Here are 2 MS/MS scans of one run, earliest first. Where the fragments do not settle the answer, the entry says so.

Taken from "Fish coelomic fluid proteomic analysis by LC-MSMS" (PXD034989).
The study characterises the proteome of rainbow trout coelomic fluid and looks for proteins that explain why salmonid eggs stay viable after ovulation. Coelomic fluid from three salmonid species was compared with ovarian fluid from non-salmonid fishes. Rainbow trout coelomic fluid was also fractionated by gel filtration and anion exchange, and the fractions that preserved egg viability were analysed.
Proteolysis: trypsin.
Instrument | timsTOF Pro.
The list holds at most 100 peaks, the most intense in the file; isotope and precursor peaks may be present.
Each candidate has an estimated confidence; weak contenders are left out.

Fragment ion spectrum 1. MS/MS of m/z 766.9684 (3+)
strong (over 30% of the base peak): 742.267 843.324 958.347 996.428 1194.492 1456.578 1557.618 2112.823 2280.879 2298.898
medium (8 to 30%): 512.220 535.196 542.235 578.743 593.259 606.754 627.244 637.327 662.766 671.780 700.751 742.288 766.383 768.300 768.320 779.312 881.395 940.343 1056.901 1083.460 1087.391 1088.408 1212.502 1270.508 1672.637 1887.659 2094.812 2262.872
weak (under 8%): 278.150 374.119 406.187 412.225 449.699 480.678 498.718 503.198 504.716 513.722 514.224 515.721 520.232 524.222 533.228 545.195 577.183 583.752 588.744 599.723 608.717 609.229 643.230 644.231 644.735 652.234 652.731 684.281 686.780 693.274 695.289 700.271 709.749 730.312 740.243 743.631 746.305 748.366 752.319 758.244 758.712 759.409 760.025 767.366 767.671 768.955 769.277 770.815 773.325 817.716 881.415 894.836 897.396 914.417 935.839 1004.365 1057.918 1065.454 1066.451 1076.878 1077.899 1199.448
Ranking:
1) DAPKPQEDDSEEDTDDSM[Oxidation]MK, medium
2) DAPKPQEDDSEEDTDDSMM[Oxidation]K, very low
Explained peaks for the leading candidate: 278.15 (y2+), 512.22 (y4+), 627.24 (y5+), 742.27 (y6+), 843.32 (y7+), 958.35 (y8+), 1087.39 (y9+), 608.72 (y10++), 652.23 (y11++), 709.75 (y12++), 1887.66 (y16+), 2112.82 (y18+), 1056.90 (y18++), 412.23 (b4+), 637.33 (b6+), 881.40 (b8+), 996.43 (b9+), 498.72 (b9++), 1083.46 (b10+), 542.24 (b10++), 1212.50 (b11+), 606.75 (b11++), 1456.58 (b13+), 1557.62 (b14+), 779.31 (b14++), 1672.64 (b15+), 1076.88 (b19++), 609.23 (y5-H2O+), 940.34 (y8-H2O+), 535.20 (y9-H2O++), 599.72 (y10-H2O++), 643.23 (y11-H2O++), 700.75 (y12-H2O++), 758.24 (y13-H2O++), 935.84 (y16-NH3++), 2094.81 (y18-H2O+), 748.37 (b7-H2O+), 1065.45 (b10-H2O+), 1066.45 (b10-NH3+), 533.23 (b10-H2O++), 1194.49 (b11-H2O+), 662.77 (b12-NH3++), 374.12 (internal EED), 652.73 (y11++ isotope)

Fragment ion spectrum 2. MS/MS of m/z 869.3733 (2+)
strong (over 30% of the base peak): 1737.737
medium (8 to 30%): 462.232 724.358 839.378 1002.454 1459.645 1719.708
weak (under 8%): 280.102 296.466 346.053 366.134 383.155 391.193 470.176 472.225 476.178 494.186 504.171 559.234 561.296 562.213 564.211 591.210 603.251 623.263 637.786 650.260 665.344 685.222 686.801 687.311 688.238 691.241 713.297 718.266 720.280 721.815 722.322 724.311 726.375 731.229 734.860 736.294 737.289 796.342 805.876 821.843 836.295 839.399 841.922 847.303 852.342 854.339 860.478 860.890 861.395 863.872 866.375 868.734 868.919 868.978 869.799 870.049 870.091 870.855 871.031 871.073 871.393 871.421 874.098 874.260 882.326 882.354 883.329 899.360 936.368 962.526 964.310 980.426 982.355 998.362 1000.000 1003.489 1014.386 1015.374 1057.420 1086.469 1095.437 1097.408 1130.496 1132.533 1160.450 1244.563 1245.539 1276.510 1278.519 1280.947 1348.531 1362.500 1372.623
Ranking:
1) YDSQNQYDYVASER, high
Precursor error: +2.4 ppm
From protein: Deoxyribonuclease (dnase1l1, A0A8K9V9I2)
Explained peaks: 391.19 (y3+), 462.23 (y4+), 561.30 (y5+), 724.36 (y6+), 839.40 (y7+), 1002.45 (y8+), 1130.50 (y9+), 1244.56 (y10+), 1372.62 (y11+), 686.80 (y11++), 1459.65 (y12+), 366.13 (b3+), 494.19 (b4+), 736.29 (b6+), 899.36 (b7+), 1014.39 (b8+), 1276.51 (b10+), 721.82 (y12-NH3++), 476.18 (b4-H2O+), 591.21 (b5-NH3+), 718.27 (b6-H2O+), 882.33 (b7-NH3+), 1737.74 (precursor+)